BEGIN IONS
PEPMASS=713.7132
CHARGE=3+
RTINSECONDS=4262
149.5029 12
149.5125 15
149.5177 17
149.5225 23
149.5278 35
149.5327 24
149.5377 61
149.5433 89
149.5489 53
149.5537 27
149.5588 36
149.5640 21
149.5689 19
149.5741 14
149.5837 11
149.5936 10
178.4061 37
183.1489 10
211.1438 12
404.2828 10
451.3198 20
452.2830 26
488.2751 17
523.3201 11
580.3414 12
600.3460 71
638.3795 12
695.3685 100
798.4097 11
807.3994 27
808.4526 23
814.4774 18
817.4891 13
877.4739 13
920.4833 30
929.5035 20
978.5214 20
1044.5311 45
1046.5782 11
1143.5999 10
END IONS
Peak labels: y5 at 600.3460; y7 +TL at 814.4774; y8 +D at 929.5035; y9 +D at 1044.5311; y10 +V at 1143.5999; b1 +[+304.2071]-F at 452.2830; b2 +A at 523.3201; b3 +G at 580.3414; b4 +D at 695.3685; b5 +I at 808.4526; b6-H2O at 877.4739; b7-H2O at 978.5214
Peptide call: [+304.2071]-FAGDISTVDDTLPQSLR
Confidence in the match: firm
Other possibilities: none close
Calculated mass: 2138.1180 Da
Mass error: -0.1 ppm
Share of listed intensity explained: 35%
Protein match: ATP-binding cassette sub-family C member 2 (ABCC2, Q92887)
Protein positions: 1084-1100
Species: Homo sapiens
Residues the ladder does not order: S6-T7, T11-L12, P13-R17

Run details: organism=Homo sapiens. Sample conditions: strain: HCT116; material: cell lysate; extract: soluble fraction after 48-58 °C heat gradient; multiplexed treatments: water control, O-acetyl-ADP-ribose, ADP-ribose, nicotinamide, NAD, AMP (1 mM each). Enzyme used for proteolysis: trypsin. Note that the data were acquired on Orbitrap Fusion Lumos with HCD fragmentation.